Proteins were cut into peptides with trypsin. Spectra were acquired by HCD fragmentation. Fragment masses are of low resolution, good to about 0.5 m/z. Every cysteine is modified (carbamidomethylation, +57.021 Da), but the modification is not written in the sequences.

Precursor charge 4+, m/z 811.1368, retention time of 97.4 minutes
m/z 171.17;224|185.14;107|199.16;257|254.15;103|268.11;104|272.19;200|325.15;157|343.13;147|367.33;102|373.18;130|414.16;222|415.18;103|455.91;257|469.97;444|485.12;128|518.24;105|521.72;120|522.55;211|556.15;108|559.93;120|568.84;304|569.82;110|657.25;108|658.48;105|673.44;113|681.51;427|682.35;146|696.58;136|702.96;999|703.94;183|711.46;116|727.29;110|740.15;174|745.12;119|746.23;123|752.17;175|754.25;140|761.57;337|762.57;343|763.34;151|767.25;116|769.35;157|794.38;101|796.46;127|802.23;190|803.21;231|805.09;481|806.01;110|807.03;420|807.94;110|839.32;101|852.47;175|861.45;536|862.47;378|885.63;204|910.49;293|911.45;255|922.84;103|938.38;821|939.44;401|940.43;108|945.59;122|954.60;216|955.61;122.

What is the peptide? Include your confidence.
PDQSRPTGVPTPTSVLSCPSYEEVM(+15.99)HTPR
Assignment confidence: firm, 99%

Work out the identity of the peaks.
  185.14 a(2)+
  272.19 y(2)+
  373.18 y(3)+
  469.97 b(9)++
  568.84 b(11)++
  657.25 y(5)+
  681.51 b(6)+
  682.35 b(6)+ M+1
  711.46 b(14)++
  805.09 y(13)++
  807.03 parent-H2O++++
  839.32 b(8)+
  861.45 y(14)++ or b(17)++
  885.63 y(7)+
  938.38 b(9)+
  939.44 b(9)+ M+1
  954.60 y(16)++